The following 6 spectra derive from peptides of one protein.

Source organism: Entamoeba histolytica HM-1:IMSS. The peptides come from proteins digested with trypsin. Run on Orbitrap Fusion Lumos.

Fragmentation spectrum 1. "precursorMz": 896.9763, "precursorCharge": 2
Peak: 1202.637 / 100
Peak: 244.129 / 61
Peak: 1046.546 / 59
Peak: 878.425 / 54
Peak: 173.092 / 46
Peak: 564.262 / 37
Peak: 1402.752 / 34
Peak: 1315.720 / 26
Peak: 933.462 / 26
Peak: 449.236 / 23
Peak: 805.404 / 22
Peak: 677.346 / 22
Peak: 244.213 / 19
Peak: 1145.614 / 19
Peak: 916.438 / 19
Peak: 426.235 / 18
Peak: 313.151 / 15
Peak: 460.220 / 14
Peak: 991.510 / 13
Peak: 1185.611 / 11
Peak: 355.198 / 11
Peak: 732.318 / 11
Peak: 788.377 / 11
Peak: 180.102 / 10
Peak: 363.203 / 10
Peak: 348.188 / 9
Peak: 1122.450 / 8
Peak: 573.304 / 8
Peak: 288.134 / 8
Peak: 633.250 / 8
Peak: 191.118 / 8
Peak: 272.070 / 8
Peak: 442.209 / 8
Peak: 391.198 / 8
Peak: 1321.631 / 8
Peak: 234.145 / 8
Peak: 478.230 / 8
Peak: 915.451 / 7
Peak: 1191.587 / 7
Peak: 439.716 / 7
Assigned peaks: 234.145: y2 +SK, 348.188: y3 +N, 449.236: y4 +T, 564.262: y5 +D, 677.346: y6 +I, 805.404: y7 +Q, 933.462: y8 +Q, 1046.546: y9 +L, 1145.614: y10 +V, 1202.637: y11 +G, 1315.720: y12 +I, 1402.752: y13 +S, 173.092: b2 +TA, 244.129: b3 +A, 391.198: b4 +F, 478.230: b5 +S, 788.377: y7-NH3, 915.451: y8-H2O, 916.438: y8-NH3, 1185.611: y11-NH3, 460.220: b5-H2O, 363.203: a4
Peptide call: TAAFSIGVLQQIDTNSK
Estimated probability: 99%
Close rivals: none in contention
Further peaks fit a co-eluting peptide: EC(+57.02)VDNGFSNVMIDGSALPYEENVK, charge 3, m/z 896.40; its peaks: 878.425: y7, 991.510: y8, 1122.450: b10, 1321.631: y12

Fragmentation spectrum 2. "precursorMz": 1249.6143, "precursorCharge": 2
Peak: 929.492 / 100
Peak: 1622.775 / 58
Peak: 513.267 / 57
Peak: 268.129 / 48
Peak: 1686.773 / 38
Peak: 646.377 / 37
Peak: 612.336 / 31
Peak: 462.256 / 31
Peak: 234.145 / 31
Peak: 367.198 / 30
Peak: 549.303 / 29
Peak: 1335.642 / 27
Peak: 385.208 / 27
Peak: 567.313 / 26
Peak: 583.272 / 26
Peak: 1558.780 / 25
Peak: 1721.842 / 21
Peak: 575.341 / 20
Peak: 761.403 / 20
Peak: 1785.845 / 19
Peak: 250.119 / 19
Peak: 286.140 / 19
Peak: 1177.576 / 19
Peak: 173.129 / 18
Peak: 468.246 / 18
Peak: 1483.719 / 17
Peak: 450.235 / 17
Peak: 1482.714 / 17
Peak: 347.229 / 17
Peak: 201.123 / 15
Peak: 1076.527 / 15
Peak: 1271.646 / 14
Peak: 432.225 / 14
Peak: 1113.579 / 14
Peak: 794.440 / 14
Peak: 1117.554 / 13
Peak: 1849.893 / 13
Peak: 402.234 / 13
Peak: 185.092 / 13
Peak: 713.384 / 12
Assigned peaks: 234.145: y2 +SK, 347.229: y3 +I, 462.256: y4 +D, 575.341: y5 +L, 646.377: y6 +A, 761.403: y7 +D, 929.492: y9 +PA, 1076.527: y10 +M(+15.99), 1177.576: y11 +T, 1335.642: y13 +SA, 1482.714: y14 +F, 1686.773: y16 +GM(+15.99), 1785.845: y17 +V, 201.123: b2 +SL, 385.208: b4 +PS, 713.384: b7 +TVQ, 1113.579: y11-CH4SO, 1271.646: y13-CH4SO, 1622.775: y16-CH4SO, 1721.842: y17-CH4SO, 1849.893: y18-CH4SO, 367.198: b4-H2O, 468.246: b5-H2O, 567.313: b6-H2O, 794.440: b8-H2O, 173.129: a2, 185.092: PS internal, 268.129: PST-H2O internal, 286.140: PST internal, 513.267: PSTVQ internal, 583.272: PADALD internal, 612.336: PSTVQV internal, 1483.719: y14 M+1
Peptide call: SLPSTVQVGM(+15.99)FSATM(+15.99)PADALDISK
Estimated probability: 99%
Close rivals: none in contention

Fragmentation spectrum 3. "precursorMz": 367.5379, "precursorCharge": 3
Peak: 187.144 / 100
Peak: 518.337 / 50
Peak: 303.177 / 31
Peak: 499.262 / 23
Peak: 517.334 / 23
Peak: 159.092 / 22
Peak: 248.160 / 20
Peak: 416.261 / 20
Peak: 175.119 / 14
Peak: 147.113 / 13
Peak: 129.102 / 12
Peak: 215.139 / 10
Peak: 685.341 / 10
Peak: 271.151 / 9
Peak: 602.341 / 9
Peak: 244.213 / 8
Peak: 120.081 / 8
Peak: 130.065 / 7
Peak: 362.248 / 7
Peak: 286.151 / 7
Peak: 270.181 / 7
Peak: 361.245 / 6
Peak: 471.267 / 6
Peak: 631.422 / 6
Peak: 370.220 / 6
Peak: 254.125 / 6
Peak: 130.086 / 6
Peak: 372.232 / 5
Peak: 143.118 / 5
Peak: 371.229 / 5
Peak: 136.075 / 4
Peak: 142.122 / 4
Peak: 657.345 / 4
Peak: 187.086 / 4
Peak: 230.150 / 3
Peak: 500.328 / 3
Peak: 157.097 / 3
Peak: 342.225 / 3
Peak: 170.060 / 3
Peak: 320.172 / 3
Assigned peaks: 175.119: y1 +R, 303.177: y2 +Q, 416.261: y3 +I, 602.341: y4 +W, 271.151: b2 +NR, 370.220: b3 +V, 499.262: b4 +E, 685.341: b5 +W, 286.151: y2-NH3, 254.125: b2-NH3, 342.225: a3, 471.267: a4, 657.345: a5, 159.092: imm. W
Peptide call: NRVEWIQR
Estimated probability: 99%
Close rivals: none in contention

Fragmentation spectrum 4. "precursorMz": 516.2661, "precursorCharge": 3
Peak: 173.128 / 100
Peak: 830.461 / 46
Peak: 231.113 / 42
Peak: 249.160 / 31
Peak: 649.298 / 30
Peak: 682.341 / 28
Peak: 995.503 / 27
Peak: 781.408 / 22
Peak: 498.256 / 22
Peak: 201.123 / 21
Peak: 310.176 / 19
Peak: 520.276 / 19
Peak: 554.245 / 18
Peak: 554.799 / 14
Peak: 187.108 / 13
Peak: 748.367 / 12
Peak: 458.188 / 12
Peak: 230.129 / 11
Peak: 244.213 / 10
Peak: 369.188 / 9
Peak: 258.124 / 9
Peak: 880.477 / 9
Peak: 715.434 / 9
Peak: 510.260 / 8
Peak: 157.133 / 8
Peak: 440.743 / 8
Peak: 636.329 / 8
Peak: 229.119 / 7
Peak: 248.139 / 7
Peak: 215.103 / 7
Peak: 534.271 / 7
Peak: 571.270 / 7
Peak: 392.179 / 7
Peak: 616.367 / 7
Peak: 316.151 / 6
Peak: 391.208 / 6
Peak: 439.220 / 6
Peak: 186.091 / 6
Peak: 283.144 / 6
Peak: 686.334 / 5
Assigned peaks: 310.176: y2 +YK, 439.220: y3 +E, 554.245: y4 +D, 682.341: y5 +K, 781.408: y6 +V, 391.208: y6^2, 880.477: y7 +V, 440.743: y7^2, 995.503: y8 +D, 498.256: y8^2, 554.799: y9^2 +I, 636.329: y10^2 +Y, 258.124: b2-H2O, 534.271: b4-H2O, 649.298: b5-H2O, 748.367: b6-H2O, 248.139: a2, 510.260: precursor-H2O^3, 187.108: DV-CO internal, 201.123: ID-CO internal, 215.103: DV internal, 229.119: ID internal, 392.179: YID internal
Peptide call: QFYIDVVKDEYK
Estimated probability: 99%
Close rivals: none in contention

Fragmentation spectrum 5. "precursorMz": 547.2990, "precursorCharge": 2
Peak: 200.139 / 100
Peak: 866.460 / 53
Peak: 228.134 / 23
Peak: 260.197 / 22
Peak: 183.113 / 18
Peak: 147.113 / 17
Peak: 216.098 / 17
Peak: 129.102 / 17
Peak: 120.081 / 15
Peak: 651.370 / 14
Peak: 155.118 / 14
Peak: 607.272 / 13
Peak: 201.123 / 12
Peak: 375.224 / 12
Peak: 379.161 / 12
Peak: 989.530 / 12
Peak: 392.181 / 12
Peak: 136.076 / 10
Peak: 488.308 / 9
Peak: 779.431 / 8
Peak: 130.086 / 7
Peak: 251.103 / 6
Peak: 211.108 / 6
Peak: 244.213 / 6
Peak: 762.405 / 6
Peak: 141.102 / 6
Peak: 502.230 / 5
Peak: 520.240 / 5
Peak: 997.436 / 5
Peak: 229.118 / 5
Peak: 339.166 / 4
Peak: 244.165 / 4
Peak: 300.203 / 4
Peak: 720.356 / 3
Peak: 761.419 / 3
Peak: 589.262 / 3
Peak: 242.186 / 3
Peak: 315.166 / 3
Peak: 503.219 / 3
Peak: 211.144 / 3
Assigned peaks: 147.113: y1 +K, 260.197: y2 +I, 375.224: y3 +D, 488.308: y4 +L, 651.370: y5 +Y, 779.431: y6 +Q, 866.460: y7 +S, 228.134: b2 +NL, 315.166: b3 +S, 129.102: y1-H2O, 130.086: y1-NH3, 242.186: y2-H2O, 761.419: y6-H2O, 762.405: y6-NH3, 211.108: b2-NH3, 589.262: b5-NH3, 200.139: a2, 183.113: LS-H2O internal, 201.123: LS internal, 216.098: SQ internal, 229.118: LD internal, 379.161: SQY internal, 392.181: YLD internal, 520.240: QYLD internal, 136.076: imm. Y
Peptide call: NLSQYLDIK
Estimated probability: 99%
Close rivals: none in contention

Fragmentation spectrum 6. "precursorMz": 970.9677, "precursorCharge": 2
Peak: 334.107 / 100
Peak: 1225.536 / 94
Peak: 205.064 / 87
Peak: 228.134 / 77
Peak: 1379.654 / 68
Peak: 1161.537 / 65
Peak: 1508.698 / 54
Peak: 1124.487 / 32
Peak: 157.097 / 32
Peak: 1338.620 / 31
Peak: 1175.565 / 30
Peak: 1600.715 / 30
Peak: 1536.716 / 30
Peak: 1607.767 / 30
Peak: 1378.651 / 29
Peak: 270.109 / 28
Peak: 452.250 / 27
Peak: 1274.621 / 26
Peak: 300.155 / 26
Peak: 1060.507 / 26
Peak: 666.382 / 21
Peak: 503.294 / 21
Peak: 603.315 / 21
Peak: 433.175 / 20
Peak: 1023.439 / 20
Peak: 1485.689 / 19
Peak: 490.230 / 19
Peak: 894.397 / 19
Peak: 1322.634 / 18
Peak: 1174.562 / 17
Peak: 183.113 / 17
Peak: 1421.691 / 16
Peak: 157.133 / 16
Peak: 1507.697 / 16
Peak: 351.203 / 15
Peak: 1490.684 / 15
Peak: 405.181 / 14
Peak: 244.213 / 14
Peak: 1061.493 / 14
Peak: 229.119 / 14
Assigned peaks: 503.294: y4, 894.397: y7 +EM(+15.99)D, 1023.439: y8 +E, 1124.487: y9 +T, 1225.536: y10 +T, 1338.620: y11 +I, 1485.689: y12 +F, 1600.715: y13 +D, 157.097: b2 +GV, 228.134: b3 +A, 603.315: b6 +IDF, 1161.537: y10-CH4SO, 1274.621: y11-CH4SO, 1421.691: y12-CH4SO, 1536.716: y13-CH4SO, 300.155: AID internal
Peptide call: GVAIDFITTEEM(+15.99)DTINR
Estimated probability: 99%
Close rivals: none in contention
Further peaks fit a co-eluting peptide: M(+15.99)GEVEGFDTYETLTGFK, charge 2, m/z 970.44; its peaks: 205.064: b2, 334.107: b3, 351.203: y3, 433.175: b4, 452.250: y4, 666.382: y6, 1174.562: y10, 1378.651: y12, 1507.697: y13

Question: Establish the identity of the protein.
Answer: RNA helicase (EHI_093900, C4LYI1).

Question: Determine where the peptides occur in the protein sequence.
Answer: TAAFSIGVLQQIDTNSK (69-85), NLSQYLDIK (108-116), SLPSTVQVGMFSATMPADALDISK (187-210), QFYIDVVKDEYK (233-244), NRVEWIQR (268-275), GVAIDFITTEEMDTINR (355-371).

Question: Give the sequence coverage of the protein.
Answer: The coverage comes to 87 of 391 residues, or 22%.